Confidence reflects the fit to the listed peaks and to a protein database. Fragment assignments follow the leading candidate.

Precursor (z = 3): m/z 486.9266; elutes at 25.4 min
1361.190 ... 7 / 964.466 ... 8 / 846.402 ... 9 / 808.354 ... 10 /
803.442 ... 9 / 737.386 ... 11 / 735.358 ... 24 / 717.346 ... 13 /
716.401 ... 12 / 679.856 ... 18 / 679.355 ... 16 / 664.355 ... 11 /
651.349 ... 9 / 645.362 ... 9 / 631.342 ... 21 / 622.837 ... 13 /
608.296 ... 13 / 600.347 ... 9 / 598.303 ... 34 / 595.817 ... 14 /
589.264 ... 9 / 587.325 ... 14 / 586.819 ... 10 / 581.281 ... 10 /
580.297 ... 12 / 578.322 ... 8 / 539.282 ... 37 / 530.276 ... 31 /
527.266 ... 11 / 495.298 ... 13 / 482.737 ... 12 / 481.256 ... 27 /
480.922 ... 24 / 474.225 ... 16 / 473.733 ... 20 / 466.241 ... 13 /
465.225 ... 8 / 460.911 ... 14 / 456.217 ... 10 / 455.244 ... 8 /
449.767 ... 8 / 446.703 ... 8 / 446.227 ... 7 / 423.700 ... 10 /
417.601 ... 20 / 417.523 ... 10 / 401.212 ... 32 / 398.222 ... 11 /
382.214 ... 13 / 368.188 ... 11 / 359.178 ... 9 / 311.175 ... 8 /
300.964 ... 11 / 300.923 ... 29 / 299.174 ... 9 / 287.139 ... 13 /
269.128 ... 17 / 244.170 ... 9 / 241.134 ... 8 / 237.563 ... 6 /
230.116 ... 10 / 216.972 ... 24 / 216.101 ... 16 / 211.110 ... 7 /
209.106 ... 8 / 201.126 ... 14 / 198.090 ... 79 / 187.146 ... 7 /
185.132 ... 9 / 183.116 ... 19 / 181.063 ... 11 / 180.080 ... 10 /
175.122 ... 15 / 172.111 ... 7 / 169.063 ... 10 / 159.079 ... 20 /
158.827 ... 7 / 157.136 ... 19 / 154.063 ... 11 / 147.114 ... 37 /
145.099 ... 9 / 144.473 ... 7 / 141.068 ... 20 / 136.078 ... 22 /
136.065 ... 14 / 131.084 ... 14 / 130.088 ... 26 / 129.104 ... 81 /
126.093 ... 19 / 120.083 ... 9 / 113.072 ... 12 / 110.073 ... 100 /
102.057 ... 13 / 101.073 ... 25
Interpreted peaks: 147.114 (y1+) | 398.222 (y3+) | 527.266 (y4+) | 598.303 (y5+) | 735.358 (y6+) | 368.188 (y6++) | 473.733 (y8++) | 530.276 (y9++) | 586.819 (y10++) | 679.355 (y13++) | 159.079 (b2+) | 216.101 (b3+) | 287.139 (b4+) | 129.104 (y1-H2O+) | 130.088 (y1-NH3+) | 580.297 (y5-H2O+) | 581.281 (y5-NH3+) | 717.346 (y6-H2O+) | 359.178 (y6-H2O++) | 846.402 (y7-NH3+) | 423.700 (y7-NH3++) | 465.225 (y8-NH3++) | 141.068 (b2-H2O+) | 198.090 (b3-H2O+) | 269.128 (b4-H2O+) | 382.214 (b5-H2O+) | 495.298 (b6-H2O+) | 131.084 (a2+) | 480.922 (precursor-H2O+++) | 481.256 (precursor-NH3+++) | 299.174 (GGAI internal) | 101.073 (Imm-Q) | 102.057 (Imm-E) | 110.073 (Imm-H) | 587.325 (y10++ M+1) | 679.856 (y13++ M+1)
Peptide call: TGGAILT[Dehydrated]QHAENHK (low, 40%); alternatively T[Dehydrated]GGAILTQHAENHK (very low, 10%)
The fragments leave the site open.
Observed mass: 1457.758 Da

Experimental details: Experimental condition: material: bacterial cells; medium: meat simulation medium; time: exponential growth phase. The digest was prepared with trypsin. Instrument: Q Exactive HF-X, HCD.